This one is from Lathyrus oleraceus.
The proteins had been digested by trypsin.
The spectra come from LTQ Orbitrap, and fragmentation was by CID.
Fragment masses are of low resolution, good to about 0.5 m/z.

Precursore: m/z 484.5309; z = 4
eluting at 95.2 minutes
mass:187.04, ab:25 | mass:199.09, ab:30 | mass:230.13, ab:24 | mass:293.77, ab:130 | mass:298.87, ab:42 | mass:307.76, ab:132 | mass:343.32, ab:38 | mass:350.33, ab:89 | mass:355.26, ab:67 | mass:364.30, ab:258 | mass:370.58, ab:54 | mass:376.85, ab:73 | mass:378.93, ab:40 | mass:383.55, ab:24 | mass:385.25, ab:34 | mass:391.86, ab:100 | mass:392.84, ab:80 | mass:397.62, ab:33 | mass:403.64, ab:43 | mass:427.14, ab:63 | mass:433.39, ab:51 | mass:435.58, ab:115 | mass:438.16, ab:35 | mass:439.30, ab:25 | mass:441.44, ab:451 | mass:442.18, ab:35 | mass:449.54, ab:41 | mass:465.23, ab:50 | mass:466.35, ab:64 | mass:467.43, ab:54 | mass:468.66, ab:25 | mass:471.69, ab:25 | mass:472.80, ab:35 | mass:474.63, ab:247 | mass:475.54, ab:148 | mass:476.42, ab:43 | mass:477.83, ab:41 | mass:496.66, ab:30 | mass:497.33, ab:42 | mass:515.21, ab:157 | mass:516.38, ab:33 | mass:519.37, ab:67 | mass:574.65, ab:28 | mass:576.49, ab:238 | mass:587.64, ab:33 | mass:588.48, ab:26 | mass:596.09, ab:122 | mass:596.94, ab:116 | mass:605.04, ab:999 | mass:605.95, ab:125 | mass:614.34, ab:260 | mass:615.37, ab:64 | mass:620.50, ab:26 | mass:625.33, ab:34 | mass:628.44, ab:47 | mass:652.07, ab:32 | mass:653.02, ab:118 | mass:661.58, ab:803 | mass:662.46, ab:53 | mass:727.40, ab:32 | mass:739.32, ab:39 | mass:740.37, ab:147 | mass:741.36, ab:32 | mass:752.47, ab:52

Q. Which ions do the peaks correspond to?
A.
| m/z | ion |
|---|---|
| 752.47 | y7 |
| 576.49 | y11 2+ |
| 605.04 | y12 2+ +G |
| 661.58 | y13 2+ +L |
| 230.13 | b2 +TK |
| 515.21 | b5 +GEV |
| 614.34 | b6 +V |
| 307.76 | b6 2+ |
| 727.40 | b7 +L |
| 364.30 | b7 2+ |
| 474.63 | y14 3+ or y9-H2O 2+ |
| 516.38 | b5 isotope |
| 615.37 | b6 isotope |

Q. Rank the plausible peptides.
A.
#1 TKGEVVLGNATLGAIHVQK [0.99]

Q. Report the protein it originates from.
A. Leghemoglobin-1 (P02233, Pisum sativum), residues 78 to 96 (shared; other genes: 1).

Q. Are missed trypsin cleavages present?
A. Uncut after K2; total 1.

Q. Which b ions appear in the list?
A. b2, b5, b6 and b7.